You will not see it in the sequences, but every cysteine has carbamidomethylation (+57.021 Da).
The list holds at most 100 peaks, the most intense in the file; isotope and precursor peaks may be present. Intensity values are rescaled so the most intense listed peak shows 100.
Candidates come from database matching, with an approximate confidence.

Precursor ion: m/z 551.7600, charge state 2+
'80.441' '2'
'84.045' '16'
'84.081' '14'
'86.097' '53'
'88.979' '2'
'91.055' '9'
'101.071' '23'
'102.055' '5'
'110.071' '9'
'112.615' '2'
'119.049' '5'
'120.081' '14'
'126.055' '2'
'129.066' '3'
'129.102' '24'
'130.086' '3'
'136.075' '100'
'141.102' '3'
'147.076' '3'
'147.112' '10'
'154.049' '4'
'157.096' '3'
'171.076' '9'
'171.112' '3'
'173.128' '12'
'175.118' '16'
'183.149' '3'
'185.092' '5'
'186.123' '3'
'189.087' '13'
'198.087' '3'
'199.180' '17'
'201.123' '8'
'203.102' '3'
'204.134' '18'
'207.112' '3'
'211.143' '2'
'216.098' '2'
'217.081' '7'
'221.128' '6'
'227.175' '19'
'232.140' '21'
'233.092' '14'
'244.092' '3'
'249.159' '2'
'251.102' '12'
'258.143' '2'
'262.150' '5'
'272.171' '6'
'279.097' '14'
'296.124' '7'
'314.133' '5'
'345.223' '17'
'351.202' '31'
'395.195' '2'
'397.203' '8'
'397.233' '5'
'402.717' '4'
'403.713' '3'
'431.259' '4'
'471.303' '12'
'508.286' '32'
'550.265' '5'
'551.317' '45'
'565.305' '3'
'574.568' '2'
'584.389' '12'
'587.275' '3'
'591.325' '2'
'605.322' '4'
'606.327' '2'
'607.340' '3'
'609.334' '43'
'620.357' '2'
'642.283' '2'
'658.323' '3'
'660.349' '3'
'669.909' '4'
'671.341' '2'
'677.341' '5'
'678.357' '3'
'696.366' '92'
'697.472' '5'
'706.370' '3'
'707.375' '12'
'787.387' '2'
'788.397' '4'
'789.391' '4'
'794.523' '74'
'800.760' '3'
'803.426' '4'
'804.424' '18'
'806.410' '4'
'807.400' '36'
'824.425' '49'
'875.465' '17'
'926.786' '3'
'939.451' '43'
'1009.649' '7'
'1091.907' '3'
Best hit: YDQSTYIGR
Match probability: 99%
Modified residues: none
Theoretical neutral mass: 1101.5091 Da
Precursor error: -3.3 ppm
Intensity explained: 51%
Backbone bonds with an ion: 8 of 8
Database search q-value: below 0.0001
Species: Schistosoma mansoni
Order not shown by the fragments: none
What each peak is: 136.08 Imm-Y, 696.37 y6, 86.10 Imm-L/I, 824.43 y7, 609.33 y5, 939.45 y8, 807.40 y7-NH3, 508.29 y4, 101.07 Imm-Q, 232.14 y2, 345.22 y3, 84.05 Imm-Q-NH3, 175.12 y1, 279.10 b2, 189.09 internal ST, 251.10 a2, 171.08 internal ST-H2O, 806.41 y7-H2O, 244.09 internal DQ, 198.09 internal QS-H2O, 678.36 y6-H2O, 171.11 internal IG, 403.71 y7-H2O(2+), 591.33 y5-H2O, 216.10 internal QS

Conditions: Sample: Schistosoma mansoni. Dissected worm fragments were sonicated, denatured with RapiGest, reduced, alkylated and trypsin-digested; 700 ng of peptides per run were separated over a 90 min gradient on a Q Exactive HF in positive mode with Top16 DDA. Conditions of this sample: material: esophageal fragment of adult worm; time: adult, 45 days after mouse infection. The digest was prepared with trypsin. The data come from Q Exactive HF.